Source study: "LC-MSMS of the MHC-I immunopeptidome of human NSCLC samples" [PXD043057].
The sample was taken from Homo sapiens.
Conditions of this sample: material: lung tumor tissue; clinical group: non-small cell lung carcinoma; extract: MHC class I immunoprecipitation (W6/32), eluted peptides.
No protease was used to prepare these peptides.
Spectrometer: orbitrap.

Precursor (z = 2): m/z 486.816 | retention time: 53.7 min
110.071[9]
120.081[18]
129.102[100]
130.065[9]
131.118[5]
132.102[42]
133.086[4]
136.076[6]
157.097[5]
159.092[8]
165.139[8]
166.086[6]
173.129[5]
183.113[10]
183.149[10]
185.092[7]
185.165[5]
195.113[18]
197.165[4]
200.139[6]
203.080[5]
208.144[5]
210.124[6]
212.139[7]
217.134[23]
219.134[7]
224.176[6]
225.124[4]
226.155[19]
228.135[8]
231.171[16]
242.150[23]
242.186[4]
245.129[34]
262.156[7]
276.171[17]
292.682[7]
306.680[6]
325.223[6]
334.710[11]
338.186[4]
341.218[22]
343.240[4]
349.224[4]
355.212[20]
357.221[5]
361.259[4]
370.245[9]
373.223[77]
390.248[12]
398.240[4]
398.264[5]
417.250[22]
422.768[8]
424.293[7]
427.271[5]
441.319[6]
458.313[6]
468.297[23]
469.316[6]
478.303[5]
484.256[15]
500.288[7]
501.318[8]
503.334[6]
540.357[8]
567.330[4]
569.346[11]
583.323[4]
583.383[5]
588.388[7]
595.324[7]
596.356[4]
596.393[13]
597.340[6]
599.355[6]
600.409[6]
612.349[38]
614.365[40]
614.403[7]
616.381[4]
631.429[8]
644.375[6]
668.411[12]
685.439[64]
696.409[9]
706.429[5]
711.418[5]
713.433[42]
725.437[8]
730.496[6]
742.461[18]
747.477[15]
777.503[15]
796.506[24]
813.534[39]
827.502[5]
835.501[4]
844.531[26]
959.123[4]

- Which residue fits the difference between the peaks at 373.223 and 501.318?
  Gap: 128.095 | Match: lysine (K) | Residue mass: 128.095

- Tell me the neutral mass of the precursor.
  971.617 Da, found by subtracting 1.00728 from the m/z and multiplying the difference by 2.

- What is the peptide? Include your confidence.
  - KPFKIQVL, firm, 99%

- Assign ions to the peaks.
  373.223  b3
713.433  int PFKIQV
132.102  y1
614.365  int PFKIQ
844.531  y7
341.218  y3-H2O
355.212  b3-H2O
226.155  b2
120.081  imm(F)
742.461  b6
231.171  y2
747.477  y6
596.393  b5-H2O
370.245  int KIQ
501.318  b4
422.768  y7(2+)
725.437  b6-NH3
614.403  b5
600.409  y5
469.316  int KIQV
208.144  b2-H2O
583.383  y5-NH3
827.502  y7-NH3
478.303  precursor-NH3(2+)

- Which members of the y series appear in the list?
  y1, y2, y5, y6 and y7.

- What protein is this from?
  Galectin-3 (LGALS3, P17931), residues 196 to 203.